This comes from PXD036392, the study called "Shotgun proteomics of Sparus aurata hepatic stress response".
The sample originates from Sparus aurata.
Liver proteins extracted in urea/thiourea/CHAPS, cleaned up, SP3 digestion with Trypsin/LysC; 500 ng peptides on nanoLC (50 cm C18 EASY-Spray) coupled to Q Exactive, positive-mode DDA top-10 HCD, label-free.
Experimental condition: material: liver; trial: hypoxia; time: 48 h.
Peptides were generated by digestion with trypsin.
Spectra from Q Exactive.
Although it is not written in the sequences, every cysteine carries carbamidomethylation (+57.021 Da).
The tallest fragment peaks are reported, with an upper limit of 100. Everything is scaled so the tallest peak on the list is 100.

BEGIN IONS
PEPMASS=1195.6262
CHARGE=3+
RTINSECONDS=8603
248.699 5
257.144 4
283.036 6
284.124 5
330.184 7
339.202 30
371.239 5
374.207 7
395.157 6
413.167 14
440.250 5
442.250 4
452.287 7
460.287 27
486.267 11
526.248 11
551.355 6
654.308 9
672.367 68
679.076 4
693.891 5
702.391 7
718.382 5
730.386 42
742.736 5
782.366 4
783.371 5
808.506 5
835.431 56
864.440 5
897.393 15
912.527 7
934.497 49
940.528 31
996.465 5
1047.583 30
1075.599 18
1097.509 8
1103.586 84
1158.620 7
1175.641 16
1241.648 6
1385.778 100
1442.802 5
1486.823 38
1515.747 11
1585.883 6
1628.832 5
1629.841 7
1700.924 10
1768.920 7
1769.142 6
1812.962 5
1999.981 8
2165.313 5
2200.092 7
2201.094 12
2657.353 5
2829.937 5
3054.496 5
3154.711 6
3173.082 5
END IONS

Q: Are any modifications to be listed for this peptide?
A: Negative.

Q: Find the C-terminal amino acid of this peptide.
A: That is arginine (R).

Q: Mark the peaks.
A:
460.29 y4
672.37 y6
835.43 y7
934.50 y8
1047.58 y9
1175.64 y10
1385.78 y12
1486.82 y13
1585.88 y14
1700.92 y15
1241.65 y22(2+)
371.24 b3
486.27 b4
730.39 b6
940.53 b8
1103.59 b9
1515.75 b13
1628.83 b14
1999.98 b17
2200.09 b19
1158.62 y10-NH3
702.39 a6
912.53 a8
1075.60 a9
284.12 int. PGE
339.20 int. PLQ
374.21 int. PLY
413.17 int. PGEE
440.25 int. TPLQ
452.29 int. PLQI
526.25 int. PGEEI
551.36 int. PLQIV
654.31 int. PGEEIQ
1629.84 b14 13C
2201.09 b19 13C

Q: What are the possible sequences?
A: LTRDPFPLYPGEEIQQDVTPLQIVYPDTALR
ID confidence: confident, 99%
Other contenders: none found

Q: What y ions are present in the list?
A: y4, y6, y7, y8, y9, y10, y12, y13, y14, y15 and y22.

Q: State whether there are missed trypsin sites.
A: 1, located after R3.